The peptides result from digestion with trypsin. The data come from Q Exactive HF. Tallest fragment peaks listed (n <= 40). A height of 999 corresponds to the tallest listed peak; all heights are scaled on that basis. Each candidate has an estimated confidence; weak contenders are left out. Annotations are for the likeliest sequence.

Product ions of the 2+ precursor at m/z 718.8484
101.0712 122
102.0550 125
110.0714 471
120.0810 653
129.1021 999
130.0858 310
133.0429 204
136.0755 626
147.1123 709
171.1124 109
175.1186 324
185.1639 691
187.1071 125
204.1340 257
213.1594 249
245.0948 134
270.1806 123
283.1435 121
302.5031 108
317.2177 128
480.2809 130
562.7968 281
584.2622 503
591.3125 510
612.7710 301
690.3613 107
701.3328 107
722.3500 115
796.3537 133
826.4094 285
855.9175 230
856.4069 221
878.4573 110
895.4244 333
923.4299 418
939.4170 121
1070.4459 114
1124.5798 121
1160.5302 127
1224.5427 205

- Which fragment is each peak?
  102.0550 imm(E)
120.0810 imm(F)
129.1021 y1-H2O
130.0858 y1-NH3
147.1123 y1
171.1124 int IG
185.1639 a2
213.1594 b2
245.0948 int PM[Oxidation]
270.1806 b3
584.2622 y10 2+
591.3125 y5
612.7710 y11 2+
722.3500 y6
923.4299 y8
1160.5302 y11-CH4SO
1224.5427 y11

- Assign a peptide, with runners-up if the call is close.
  VIGPM[Oxidation]SNMPEFAK, almost certain, 98%

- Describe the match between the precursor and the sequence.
  The error is -1.2 ppm relative to the theoretical m/z of 718.8493.